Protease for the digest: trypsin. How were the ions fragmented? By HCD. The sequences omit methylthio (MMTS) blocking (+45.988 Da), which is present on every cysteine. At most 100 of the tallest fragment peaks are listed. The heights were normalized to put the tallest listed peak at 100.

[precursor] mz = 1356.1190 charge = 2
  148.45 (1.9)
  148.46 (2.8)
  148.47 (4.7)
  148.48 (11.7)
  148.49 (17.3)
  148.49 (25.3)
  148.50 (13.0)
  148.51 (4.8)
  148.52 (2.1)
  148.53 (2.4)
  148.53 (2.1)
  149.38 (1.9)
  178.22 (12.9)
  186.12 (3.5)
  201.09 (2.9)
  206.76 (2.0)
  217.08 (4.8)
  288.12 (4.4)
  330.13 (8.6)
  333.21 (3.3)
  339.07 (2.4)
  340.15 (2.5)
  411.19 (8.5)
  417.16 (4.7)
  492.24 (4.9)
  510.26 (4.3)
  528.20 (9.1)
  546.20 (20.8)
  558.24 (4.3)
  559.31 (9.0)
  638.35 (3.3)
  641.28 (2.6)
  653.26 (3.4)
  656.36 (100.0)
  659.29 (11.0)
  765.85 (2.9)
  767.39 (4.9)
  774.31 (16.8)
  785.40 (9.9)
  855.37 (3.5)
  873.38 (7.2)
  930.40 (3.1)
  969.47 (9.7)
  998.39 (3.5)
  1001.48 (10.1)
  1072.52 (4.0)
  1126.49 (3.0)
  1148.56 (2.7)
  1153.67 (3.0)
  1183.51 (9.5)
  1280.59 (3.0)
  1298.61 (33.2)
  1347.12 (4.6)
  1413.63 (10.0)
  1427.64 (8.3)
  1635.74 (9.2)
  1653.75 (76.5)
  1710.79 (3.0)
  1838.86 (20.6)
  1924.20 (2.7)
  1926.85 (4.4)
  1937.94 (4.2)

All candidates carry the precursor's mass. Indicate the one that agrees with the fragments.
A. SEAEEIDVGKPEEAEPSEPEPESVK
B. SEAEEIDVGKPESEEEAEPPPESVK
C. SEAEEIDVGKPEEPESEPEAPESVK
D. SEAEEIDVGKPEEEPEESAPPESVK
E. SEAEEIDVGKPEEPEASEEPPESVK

Choice E, SEAEEIDVGKPEEPEASEEPPESVK.

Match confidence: confident
Peak assignments:
| m/z | ion |
|---|---|
| 333.21 | y3 |
| 559.31 | y5 |
| 656.36 | y6 |
| 785.40 | y7 |
| 1001.48 | y9 |
| 1072.52 | y10 |
| 1298.61 | y12 |
| 1427.64 | y13 |
| 1653.75 | y15 |
| 1838.86 | y17 |
| 1937.94 | y18 |
| 969.47 | y18++ |
| 217.08 | b2 |
| 288.12 | b3 |
| 417.16 | b4 |
| 546.20 | b5 |
| 659.29 | b6 |
| 774.31 | b7 |
| 873.38 | b8 |
| 930.40 | b9 |
| 1413.63 | b13 |
| 1710.79 | b16 |
| 1926.85 | b18 |
| 638.35 | y6-H2O |
| 767.39 | y7-H2O |
| 1280.59 | y12-H2O |
| 1635.74 | y15-H2O |
| 528.20 | b5-H2O |
| 641.28 | b6-H2O |
| 855.37 | b8-H2O |
| 1347.12 | prec-H2O++ |
| 186.12 | internal GK |
| 201.09 | internal EA |
| 330.13 | internal EAE |
| 411.19 | internal PPES |
| 510.26 | internal PPESV |